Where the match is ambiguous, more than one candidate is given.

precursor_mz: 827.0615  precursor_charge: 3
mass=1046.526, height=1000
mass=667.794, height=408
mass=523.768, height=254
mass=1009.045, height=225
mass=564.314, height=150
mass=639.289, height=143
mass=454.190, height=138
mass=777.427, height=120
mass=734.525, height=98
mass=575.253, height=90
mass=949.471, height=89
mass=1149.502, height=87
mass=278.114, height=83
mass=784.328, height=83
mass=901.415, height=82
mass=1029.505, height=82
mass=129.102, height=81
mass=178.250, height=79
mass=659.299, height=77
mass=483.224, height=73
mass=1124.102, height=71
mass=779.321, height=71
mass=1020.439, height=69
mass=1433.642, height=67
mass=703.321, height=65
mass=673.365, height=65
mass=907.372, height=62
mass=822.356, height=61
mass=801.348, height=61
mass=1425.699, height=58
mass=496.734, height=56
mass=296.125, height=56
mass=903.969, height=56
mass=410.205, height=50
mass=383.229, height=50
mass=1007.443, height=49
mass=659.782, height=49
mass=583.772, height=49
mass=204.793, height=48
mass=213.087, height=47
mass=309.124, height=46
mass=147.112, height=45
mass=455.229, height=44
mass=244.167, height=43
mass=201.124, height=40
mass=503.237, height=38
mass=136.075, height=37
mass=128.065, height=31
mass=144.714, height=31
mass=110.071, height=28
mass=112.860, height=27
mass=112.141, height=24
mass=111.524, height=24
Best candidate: VEM(+15.99)HHEQLEQGVPGDNVGFNVK [99%]
Mods: oxidation on M3
Intensity explained: 60%
Observed mass: 2478.163 Da
Order taken from the database: V1-E6, L8-E9, G14-D15, N16-V17, G18-V21
Annotated peaks:
m/z 110.071: Imm-H
m/z 129.102: y1-H2O
m/z 147.112: y1
m/z 201.124: a2
m/z 454.190: b7 2+
m/z 483.224: PGDNV internal
m/z 523.768: y10 2+
m/z 564.314: y5
m/z 575.253: b9 2+
m/z 639.289: b10 2+
m/z 667.794: b11 2+
m/z 777.427: y7
m/z 779.321: b6
m/z 907.372: b7
m/z 949.471: y9
m/z 1029.505: y10-NH3
m/z 1046.526: y10
m/z 1149.502: b9
m/z 1433.642: b12

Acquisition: Experimental condition: organism: Saccharomyces cerevisiae. The protein sample was treated with trypsin for digestion. The experiment used HCD for fragmentation.